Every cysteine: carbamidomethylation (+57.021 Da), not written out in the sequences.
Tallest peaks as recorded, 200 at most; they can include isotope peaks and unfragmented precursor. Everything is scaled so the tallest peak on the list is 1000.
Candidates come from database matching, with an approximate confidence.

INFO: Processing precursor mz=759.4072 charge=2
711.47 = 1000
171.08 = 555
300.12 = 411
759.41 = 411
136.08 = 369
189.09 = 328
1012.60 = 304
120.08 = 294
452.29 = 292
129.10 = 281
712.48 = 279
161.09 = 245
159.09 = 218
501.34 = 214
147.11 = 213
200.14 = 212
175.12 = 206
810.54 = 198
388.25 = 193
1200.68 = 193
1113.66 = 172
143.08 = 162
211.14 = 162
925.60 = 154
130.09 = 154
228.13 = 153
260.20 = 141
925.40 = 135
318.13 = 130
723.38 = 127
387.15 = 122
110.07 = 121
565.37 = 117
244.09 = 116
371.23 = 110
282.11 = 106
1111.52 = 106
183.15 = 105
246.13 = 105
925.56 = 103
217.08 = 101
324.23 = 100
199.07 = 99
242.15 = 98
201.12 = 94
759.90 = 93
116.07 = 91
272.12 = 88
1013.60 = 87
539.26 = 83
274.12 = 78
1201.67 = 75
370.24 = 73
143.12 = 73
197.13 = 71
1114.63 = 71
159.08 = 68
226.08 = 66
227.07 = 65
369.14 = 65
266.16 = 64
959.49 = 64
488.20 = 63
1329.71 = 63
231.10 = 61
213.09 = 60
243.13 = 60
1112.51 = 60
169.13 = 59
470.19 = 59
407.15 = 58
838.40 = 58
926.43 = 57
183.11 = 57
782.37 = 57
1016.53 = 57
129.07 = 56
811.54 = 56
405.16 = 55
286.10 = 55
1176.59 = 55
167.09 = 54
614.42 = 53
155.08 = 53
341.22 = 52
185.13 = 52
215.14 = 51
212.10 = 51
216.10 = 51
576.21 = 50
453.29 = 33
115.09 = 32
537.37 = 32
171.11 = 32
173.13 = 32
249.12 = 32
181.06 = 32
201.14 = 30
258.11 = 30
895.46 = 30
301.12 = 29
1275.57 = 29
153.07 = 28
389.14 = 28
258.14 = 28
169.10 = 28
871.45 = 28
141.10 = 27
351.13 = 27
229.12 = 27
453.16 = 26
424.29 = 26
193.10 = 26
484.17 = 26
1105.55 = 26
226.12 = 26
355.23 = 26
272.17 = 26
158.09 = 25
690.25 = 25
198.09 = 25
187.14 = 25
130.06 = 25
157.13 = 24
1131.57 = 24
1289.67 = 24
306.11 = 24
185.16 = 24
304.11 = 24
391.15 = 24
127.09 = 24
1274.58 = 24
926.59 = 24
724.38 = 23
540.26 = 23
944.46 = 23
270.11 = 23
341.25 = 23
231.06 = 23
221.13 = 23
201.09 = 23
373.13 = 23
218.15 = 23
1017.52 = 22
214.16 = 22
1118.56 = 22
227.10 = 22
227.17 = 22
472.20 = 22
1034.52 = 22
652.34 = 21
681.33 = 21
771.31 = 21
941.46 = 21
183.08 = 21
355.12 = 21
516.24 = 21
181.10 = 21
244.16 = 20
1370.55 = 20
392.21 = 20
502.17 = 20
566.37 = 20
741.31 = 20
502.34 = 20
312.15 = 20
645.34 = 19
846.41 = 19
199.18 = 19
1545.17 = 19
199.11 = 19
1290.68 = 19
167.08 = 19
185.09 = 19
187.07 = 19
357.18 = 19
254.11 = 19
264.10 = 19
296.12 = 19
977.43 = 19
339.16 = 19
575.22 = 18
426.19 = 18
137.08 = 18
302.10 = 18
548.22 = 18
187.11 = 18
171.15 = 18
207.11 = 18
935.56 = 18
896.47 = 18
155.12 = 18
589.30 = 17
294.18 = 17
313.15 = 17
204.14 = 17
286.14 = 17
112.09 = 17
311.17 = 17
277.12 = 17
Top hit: STESTSDVPLLQIK - 0.99
Molecular formula: C65H112N16O25
Mass error: +0.9 ppm
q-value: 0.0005
Source protein: Uncharacterized protein (PTTT1_LOCUS32895, A0A8J9X8U2)
Position in protein: 34-47
Measured neutral mass: 1516.800 Da
Termini: one end was not made by the enzyme
Order taken from the database: S1-T2
Explained peaks: 147.11 [y1]; 260.20 [y2]; 388.25 [y3]; 501.34 [y4]; 614.42 [y5]; 711.47 [y6]; 810.54 [y7]; 925.56 [y8]; 1012.60 [y9]; 1200.68 [y11]; 189.09 [b2]; 318.13 [b3]; 405.16 [b4]; 129.10 [y1-H2O]; 130.09 [y1-NH3]; 370.24 [y3-H2O]; 371.23 [y3-NH3]; 171.08 [b2-H2O]; 300.12 [b3-H2O]; 387.15 [b4-H2O]; 488.20 [b5-H2O]; 690.25 [b7-H2O]; 161.09 [a2]; 169.13 [int VP-CO]; 183.15 [int PL-CO]; 197.13 [int VP]; 199.07 [int ES-H2O]; 199.18 [int LL-CO]; 211.14 [int PL]; 213.09 [int TE-H2O]; 214.16 [int LQ-CO]; 217.08 [int ES]; 227.17 [int LL]; 231.10 [int TE]; 242.15 [int LQ]; 286.10 [int TSD-H2O]; 304.11 [int TSD]; 312.15 [int DVP]; 324.23 [int PLL]; 355.23 [int LLQ]; 391.15 [int STSD]; 452.29 [int PLLQ]; 565.37 [int PLLQI]; 301.12 [b3-H2O isotope]; 453.29 [int PLLQ isotope]; 502.34 [y4 isotope]; 566.37 [int PLLQI isotope]; 712.48 [y6 isotope]; 811.54 [y7 isotope]; 1013.60 [y9 isotope]

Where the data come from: Organism: Phaeodactylum tricornutum. Digestion protease: trypsin. What were the spectra measured on? Q Exactive Plus.